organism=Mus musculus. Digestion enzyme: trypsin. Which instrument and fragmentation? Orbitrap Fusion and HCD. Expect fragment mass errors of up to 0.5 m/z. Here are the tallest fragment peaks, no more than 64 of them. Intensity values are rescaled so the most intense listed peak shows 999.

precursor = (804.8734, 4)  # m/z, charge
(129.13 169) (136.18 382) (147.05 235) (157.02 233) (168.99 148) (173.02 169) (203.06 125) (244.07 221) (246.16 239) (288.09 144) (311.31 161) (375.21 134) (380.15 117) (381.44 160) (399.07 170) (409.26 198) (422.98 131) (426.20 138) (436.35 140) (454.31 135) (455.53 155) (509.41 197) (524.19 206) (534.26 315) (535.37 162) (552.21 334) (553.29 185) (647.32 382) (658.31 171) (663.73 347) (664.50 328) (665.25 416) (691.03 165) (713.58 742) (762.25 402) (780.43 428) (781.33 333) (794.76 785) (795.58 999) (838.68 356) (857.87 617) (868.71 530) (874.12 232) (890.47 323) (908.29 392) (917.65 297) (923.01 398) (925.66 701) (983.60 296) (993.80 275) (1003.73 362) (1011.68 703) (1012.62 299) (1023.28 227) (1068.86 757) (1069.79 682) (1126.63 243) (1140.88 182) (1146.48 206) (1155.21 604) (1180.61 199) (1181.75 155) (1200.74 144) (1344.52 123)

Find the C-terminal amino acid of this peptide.
Lysine (K)

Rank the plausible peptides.
EGEHVIDQGDDGDNFYVIDRGTFDIYVK 99%

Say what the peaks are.
m/z 147.05: y1
m/z 246.16: y2
m/z 409.26: y3
m/z 663.73: y11^2
m/z 868.71: y14^2
m/z 925.66: y15^2
m/z 1011.68: y17^2
m/z 1068.86: y18^2
m/z 1126.63: y19^2
m/z 1155.21: y20^2
m/z 552.21: b5
m/z 665.25: b6
m/z 780.43: b7
m/z 908.29: b8
m/z 129.13: y1-H2O
m/z 168.99: b2-H2O
m/z 534.26: b5-H2O
m/z 647.32: b6-H2O
m/z 762.25: b7-H2O
m/z 288.09: a3
m/z 524.19: a5
m/z 136.18: imm(Y)